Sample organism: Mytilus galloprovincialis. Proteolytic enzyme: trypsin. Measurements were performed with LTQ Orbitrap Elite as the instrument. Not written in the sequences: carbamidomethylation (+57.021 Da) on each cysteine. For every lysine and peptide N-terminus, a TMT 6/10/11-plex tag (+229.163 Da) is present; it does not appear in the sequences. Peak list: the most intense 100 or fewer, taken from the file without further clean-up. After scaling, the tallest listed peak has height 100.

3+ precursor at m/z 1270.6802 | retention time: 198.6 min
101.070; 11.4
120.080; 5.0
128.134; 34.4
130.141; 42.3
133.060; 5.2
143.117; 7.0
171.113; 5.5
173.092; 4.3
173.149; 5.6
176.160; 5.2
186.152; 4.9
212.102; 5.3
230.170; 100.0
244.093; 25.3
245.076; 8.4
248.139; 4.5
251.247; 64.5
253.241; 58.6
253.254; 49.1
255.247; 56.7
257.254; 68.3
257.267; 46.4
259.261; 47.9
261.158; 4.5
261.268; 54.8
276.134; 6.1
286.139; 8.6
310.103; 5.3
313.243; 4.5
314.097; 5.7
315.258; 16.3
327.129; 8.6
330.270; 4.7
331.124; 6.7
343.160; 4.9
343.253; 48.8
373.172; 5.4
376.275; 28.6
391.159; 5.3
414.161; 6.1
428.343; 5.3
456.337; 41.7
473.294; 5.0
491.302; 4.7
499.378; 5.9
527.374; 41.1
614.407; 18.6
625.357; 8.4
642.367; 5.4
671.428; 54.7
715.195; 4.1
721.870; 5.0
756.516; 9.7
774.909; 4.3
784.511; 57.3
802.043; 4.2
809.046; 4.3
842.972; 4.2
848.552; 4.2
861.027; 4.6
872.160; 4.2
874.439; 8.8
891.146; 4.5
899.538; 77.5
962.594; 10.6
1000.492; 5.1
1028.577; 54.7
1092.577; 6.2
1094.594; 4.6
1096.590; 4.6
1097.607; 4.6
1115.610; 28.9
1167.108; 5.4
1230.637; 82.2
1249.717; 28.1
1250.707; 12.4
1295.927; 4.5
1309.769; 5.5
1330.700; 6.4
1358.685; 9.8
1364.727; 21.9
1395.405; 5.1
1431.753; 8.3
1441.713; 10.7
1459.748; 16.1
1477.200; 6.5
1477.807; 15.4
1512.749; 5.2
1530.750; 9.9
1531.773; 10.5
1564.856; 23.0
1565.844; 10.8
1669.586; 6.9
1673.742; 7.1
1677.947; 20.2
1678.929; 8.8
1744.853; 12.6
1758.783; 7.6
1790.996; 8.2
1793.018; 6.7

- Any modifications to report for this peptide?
  No modification to report.

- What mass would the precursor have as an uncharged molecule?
  3809.019 Da, where the mass equals 3 times (m/z − 1.00728).

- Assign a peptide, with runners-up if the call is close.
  {"LLASGLDESDQTAVDQFLLSLDGTENKDK": "99%"}

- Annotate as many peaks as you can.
  y1 +K = 376.275, y2 +D = 491.302, y3 +K = 848.552, y4 +N = 962.594, y7 +GTE = 1249.717, y7++ = 625.357, y8 +D = 1364.727, y9 +L = 1477.807, y10 +S = 1564.856, y11 +L = 1677.947, y12 +L = 1790.996, b1 +L = 343.253, b2 +L = 456.337, b3 +A = 527.374, b4 +S = 614.407, b5 +G = 671.428, b6 +L = 784.511, b7 +D = 899.538, b8 +E = 1028.577, b9 +S = 1115.610, b10 +D = 1230.637, b11 +Q = 1358.685, b12 +T = 1459.748, b15 +AVD = 1744.853, y2-H2O = 473.294, b9-H2O = 1097.607, b12-H2O = 1441.713, b13-H2O = 1512.749, a1 = 315.258, a2 = 428.343, a3 = 499.378, a6 = 756.516, a11 = 1330.700, a12 = 1431.753, int GL-CO = 143.117, int GL = 171.113, int TA = 173.092, int DQ = 244.093, int DE = 245.076, int QF-CO = 248.139, int FL = 261.158, int QF = 276.134, int GLD = 286.139, int SDQ = 331.124, int VDQ = 343.160, int SGLD = 373.172, int DQF = 391.159, imm Q = 101.070, imm F = 120.080, intact tag = 230.170, tag reporter = 128.134, tag reporter = 130.141

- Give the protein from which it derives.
  Enolase (MGAL_10B060766, A0A8B6C2P9), residues 77 to 105 (other genes whose proteins hold it: 1).

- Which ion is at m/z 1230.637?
  Peak at m/z 1230.637, assigned b10: the first 10 residues (LLASGLDESD), charge 1+.

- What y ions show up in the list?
  y1, y2, y3, y4, y7, y8, y9, y10, y11 and y12.